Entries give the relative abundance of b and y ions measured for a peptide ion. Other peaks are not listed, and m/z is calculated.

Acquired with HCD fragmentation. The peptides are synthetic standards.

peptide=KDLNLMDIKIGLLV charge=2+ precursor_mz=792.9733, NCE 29
118.086, 11% "y(1)"
231.170, 60% "y(2)"
244.129, 29% "b(2)"
357.213, 42% "b(3)"
401.276, 7% "y(4)"
471.256, 19% "b(4)"
514.360, 12% "y(5)"
536.297, 11% "b(9)²⁺"
584.340, 79% "b(5)"
592.839, 33% "b(10)²⁺"
621.350, 37% "b(11)²⁺"
642.455, 43% "y(6)"
677.892, 80% "b(12)²⁺"
715.381, 64% "b(6)"
734.434, 95% "b(13)²⁺"
755.539, 42% "y(7)"
830.408, 88% "b(7)"
870.566, 33% "y(8)"
943.492, 100% "b(8)"
1001.606, 52% "y(9)"
1071.587, 45% "b(9)"
1114.690, 22% "y(10)"
1184.671, 30% "b(10)"
1228.733, 14% "y(11)"
1241.692, 10% "b(11)"
1341.817, 13% "y(12)"
1456.844, 11% "y(13)"

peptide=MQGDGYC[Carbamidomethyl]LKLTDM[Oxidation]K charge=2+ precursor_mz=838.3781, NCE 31
147.113, 19% "y(1)"
260.106, 87% "b(2)"
294.148, 100% "y(2)"
317.128, 20% "b(3)"
409.175, 18% "y(3)"
432.155, 24% "b(4)"
489.176, 4% "b(5)"
510.223, 37% "y(4)"
512.762, 2% "y(8)²⁺"
594.294, 2% "y(9)²⁺"
622.804, 13% "y(10)²⁺"
623.307, 49% "y(5)"
652.240, 5% "b(6)"
680.318, 4% "y(11)²⁺"
691.808, 3% "b(12)²⁺"
708.828, 32% "y(12)²⁺"
751.402, 31% "y(6)"
765.325, 8% "b(13)²⁺"
772.858, 13% "y(13)²⁺"
812.270, 4% "b(7)"
864.486, 16% "y(7)"
925.354, 6% "b(8)"
1024.517, 24% "y(8)"
1053.449, 8% "b(9)"
1166.533, 13% "b(10)"
1187.580, 7% "y(9)"
1244.601, 21% "y(10)"
1267.581, 8% "b(11)"
1359.628, 6% "y(11)"
1382.608, 31% "b(12)"
1416.650, 41% "y(12)"

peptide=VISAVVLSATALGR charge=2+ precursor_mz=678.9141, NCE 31
175.119, 4% "y(1)"
213.160, 37% "b(2)"
232.140, 9% "y(2)"
300.192, 14% "b(3)"
345.224, 6% "y(3)"
371.229, 31% "b(4)"
416.262, 10% "y(4)"
470.297, 37% "b(5)"
517.309, 18% "y(5)"
529.322, 1% "y(11)²⁺"
569.366, 14% "b(6)"
588.346, 31% "y(6)"
675.378, 83% "y(7)"
682.450, 2% "b(7)"
769.482, 1% "b(8)"
788.462, 86% "y(8)"
840.519, 1% "b(9)"
887.531, 100% "y(9)"
941.567, 1% "b(10)"
986.599, 36% "y(10)"
1057.636, 13% "y(11)"
1144.668, 69% "y(12)"
1257.753, 1% "y(13)"

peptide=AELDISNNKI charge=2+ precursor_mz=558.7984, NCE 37
132.102, 7% "y(1)"
201.087, 100% "b(2)"
260.197, 18% "y(2)"
314.171, 5% "b(3)"
374.240, 12% "y(3)"
429.198, 11% "b(4)"
488.283, 10% "y(4)"
575.315, 37% "y(5)"
688.399, 17% "y(6)"
803.426, 28% "y(7)"
916.510, 12% "y(8)"

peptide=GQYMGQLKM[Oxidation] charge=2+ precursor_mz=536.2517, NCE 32
166.053, 20% "y(1)"
186.087, 100% "b(2)"
294.148, 38% "y(2)"
349.151, 29% "b(3)"
362.180, 2% "y(6)²⁺"
407.232, 20% "y(3)"
443.712, 3% "y(7)²⁺"
480.191, 9% "b(4)"
535.291, 3% "y(4)"
592.312, 62% "y(5)"
723.353, 39% "y(6)"
778.355, 7% "b(7)"
886.416, 46% "y(7)"

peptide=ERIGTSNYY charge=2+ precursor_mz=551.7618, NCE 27
182.081, 62% "y(1)"
279.156, 1% "b(5)²⁺"
286.151, 9% "b(2)"
322.672, 1% "b(6)²⁺"
345.145, 26% "y(2)"
379.693, 5% "b(7)²⁺"
399.235, 4% "b(3)"
456.257, 4% "b(4)"
459.187, 1% "y(3)"
461.225, 16% "b(8)²⁺"
546.219, 1% "y(4)"
557.304, 11% "b(5)"
644.336, 10% "b(6)"
758.379, 100% "b(7)"
817.373, 1% "y(7)"
921.442, 46% "b(8)"
973.474, 1% "y(8)"

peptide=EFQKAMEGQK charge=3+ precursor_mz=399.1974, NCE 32
147.113, 100% "y(1)"
275.171, 11% "y(2)"
332.193, 94% "y(3)"
396.208, 21% "y(7)²⁺"
461.235, 92% "y(4)"
525.240, 8% "b(9)²⁺"
533.272, 12% "b(4)"
533.771, 4% "y(9)²⁺"
592.276, 47% "y(5)"
663.313, 61% "y(6)"
791.408, 9% "y(7)"

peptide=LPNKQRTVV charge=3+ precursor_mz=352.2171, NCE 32
118.086, 28% "y(1)"
365.732, 8% "y(6)²⁺"
422.754, 22% "y(7)²⁺"
471.280, 36% "y(8)²⁺"
474.303, 25% "y(4)"
602.362, 68% "y(5)"
730.457, 76% "y(6)"
844.500, 100% "y(7)"

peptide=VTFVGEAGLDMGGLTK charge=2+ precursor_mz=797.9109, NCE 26
147.113, 3% "y(1)"
201.123, 9% "b(2)"
248.160, 5% "y(2)"
348.192, 22% "b(3)"
361.245, 1% "y(3)"
418.266, 3% "y(4)"
447.260, 11% "b(4)"
475.287, 8% "y(5)"
504.282, 4% "b(5)"
574.784, 2% "y(12)²⁺"
606.328, 12% "y(6)"
624.319, 6% "y(13)²⁺"
633.324, 5% "b(6)"
697.853, 14% "y(14)²⁺"
704.361, 6% "b(7)"
721.355, 16% "y(7)"
748.377, 2% "y(15)²⁺"
761.383, 3% "b(8)"
834.439, 8% "y(8)"
874.467, 2% "b(9)"
891.460, 49% "y(9)"
962.498, 39% "y(10)"
989.494, 1% "b(10)"
1091.540, 17% "y(11)"
1120.534, 1% "b(11)"
1148.562, 100% "y(12)"
1177.556, 1% "b(12)"
1247.630, 23% "y(13)"
1394.698, 8% "y(14)"
1495.746, 1% "y(15)"

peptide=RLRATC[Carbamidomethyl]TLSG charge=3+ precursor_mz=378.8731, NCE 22
163.071, 37% "y(2)"
299.693, 1% "b(5)²⁺"
379.708, 6% "b(6)²⁺"
430.232, 62% "b(7)²⁺"
486.774, 100% "b(8)²⁺"
530.290, 47% "b(9)²⁺"

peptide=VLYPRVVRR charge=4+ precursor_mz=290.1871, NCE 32
166.114, 1% "y(2)²⁺"
175.119, 100% "y(1)"
213.160, 2% "b(2)"
229.158, 1% "y(5)³⁺"
261.508, 30% "y(6)³⁺"
265.182, 7% "y(4)²⁺"
315.863, 45% "y(7)³⁺"
331.220, 3% "y(2)"
343.233, 3% "y(5)²⁺"
353.558, 17% "y(8)³⁺"
391.759, 92% "y(6)²⁺"
414.261, 3% "b(7)²⁺"
430.288, 5% "y(3)"
473.291, 41% "y(7)²⁺"
529.357, 10% "y(4)"
629.377, 1% "b(5)"
728.445, 1% "b(6)"

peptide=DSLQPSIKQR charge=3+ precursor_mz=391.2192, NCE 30
175.119, 14% "y(1)"
203.066, 16% "b(2)"
216.140, 1% "y(3)²⁺"
272.682, 1% "y(4)²⁺"
303.178, 15% "y(2)"
316.198, 11% "y(5)²⁺"
364.724, 87% "y(6)²⁺"
428.754, 1% "y(7)²⁺"
431.272, 29% "y(3)"
485.296, 1% "y(8)²⁺"
544.357, 16% "y(4)"
631.389, 39% "y(5)"
728.441, 100% "y(6)"
856.500, 3% "y(7)"

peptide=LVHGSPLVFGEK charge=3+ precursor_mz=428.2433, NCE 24
147.113, 7% "y(1)"
213.160, 1% "b(2)"
240.626, 12% "y(4)²⁺"
247.640, 1% "b(5)²⁺"
276.155, 4% "y(2)"
290.160, 7% "y(5)²⁺"
296.166, 37% "b(6)²⁺"
333.177, 30% "y(3)"
346.703, 1% "y(6)²⁺"
350.219, 3% "b(3)"
352.708, 6% "b(7)²⁺"
395.229, 3% "y(7)²⁺"
402.242, 4% "b(8)²⁺"
407.240, 2% "b(4)"
475.777, 1% "b(9)²⁺"
480.245, 100% "y(4)"
494.272, 19% "b(5)"
504.287, 1% "b(10)²⁺"
535.785, 2% "y(10)²⁺"
579.314, 59% "y(5)"
585.319, 1% "y(11)²⁺"
591.325, 12% "b(6)"
692.398, 4% "y(6)"
704.409, 61% "b(7)"
789.451, 1% "y(7)"
803.477, 10% "b(8)"
933.504, 1% "y(9)"